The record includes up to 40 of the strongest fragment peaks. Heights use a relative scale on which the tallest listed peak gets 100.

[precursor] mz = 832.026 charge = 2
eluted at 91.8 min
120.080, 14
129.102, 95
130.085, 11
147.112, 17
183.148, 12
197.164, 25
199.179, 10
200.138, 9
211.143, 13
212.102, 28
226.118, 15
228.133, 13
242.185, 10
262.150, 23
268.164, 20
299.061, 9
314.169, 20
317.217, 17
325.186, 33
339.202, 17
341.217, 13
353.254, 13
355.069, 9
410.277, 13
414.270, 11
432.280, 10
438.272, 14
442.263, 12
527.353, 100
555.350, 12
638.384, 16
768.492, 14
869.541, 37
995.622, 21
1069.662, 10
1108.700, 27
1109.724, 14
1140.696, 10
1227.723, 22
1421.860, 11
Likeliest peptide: KIEAIINLLQPLGIK
Confidence: 99%
Formula: C78H139N19O20
Theoretical neutral mass: 1662.0444 Da
Explained intensity: 56%
Source protein: Acetolactate synthase small subunit (ilvH, A0A0K2G8V2)
Residues: 130-144
Measured neutral mass: 1662.037 Da
Stretches of unproven order: K1-I2, E3-A4, N7-L8, L9-Q10, P11-L12, G13-I14
Assignments:
  147.11 y1
  317.22 y3
  527.35 y5
  768.49 y7
  995.62 y9
  1108.70 y10
  1421.86 y13
  242.19 b2
  442.26 b4
  555.35 b5
  129.10 y1-H2O
  130.09 y1-NH3
  638.38 y6-NH3
  414.27 a4
  268.16 int(PLG)
  314.17 int(IEA)
  339.20 int(LQP)
  341.22 int(IIN)
Likely interfering peptide: LPNISASIPQLVATIK, 2+, precursor 833.00. Ions: b2 211.14, b3 325.19, y4 432.28, b4 438.27, y8 869.54, y10 1069.66, y11 1140.70, y12 1227.72

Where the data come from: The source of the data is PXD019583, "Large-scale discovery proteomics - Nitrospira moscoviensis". The biological material was derived from Nitrospira moscoviensis. The protein sample was treated with trypsin for digestion. Acquisition was done on Q Exactive.